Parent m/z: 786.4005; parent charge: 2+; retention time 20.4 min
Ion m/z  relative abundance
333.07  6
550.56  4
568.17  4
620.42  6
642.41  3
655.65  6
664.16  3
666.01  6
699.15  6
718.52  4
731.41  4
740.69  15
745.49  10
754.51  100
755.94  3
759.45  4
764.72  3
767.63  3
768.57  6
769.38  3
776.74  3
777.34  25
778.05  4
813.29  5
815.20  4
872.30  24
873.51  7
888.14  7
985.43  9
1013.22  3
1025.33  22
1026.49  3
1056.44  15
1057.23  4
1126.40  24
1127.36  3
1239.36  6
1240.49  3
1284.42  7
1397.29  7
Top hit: M[Oxidation]NALTHEEATAVIR (prob. 99%)
Formula: C65H110N20O23S
Calculated monoisotopic mass: 1570.7773 Da
Precursor mass error: +5.8 ppm
Intensity explained: 38%
Bonds covered: 8 of 13
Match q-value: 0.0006
Source protein: Putative oxidoreductase (C8U37_11191, A0A2T5IJK2)
Taxon: Trichococcus patagoniensis
Stretches of unproven order: M1-N2, E8-A9, T10-V12, I13-R14
Identified fragments:
333.07 b3
620.42 y11 2+
655.65 y12 2+
666.01 b6-H2O
759.45 y7
777.34 prec-H2O 2+
813.29 b7
888.14 y8
985.43 a9
1013.22 b9
1025.33 y9
1026.49 y9 iso1
1126.40 y10
1127.36 y10 iso1
1239.36 y11
1240.49 y11 iso1
1284.42 b12

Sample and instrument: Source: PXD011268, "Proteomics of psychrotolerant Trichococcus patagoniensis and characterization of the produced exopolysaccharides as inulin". The sample analysed here came from Trichococcus patagoniensis. For digestion, trypsin was used. Instrument: LTQ Orbitrap; fragmentation: CID. Expect fragment mass errors of up to 0.5 m/z.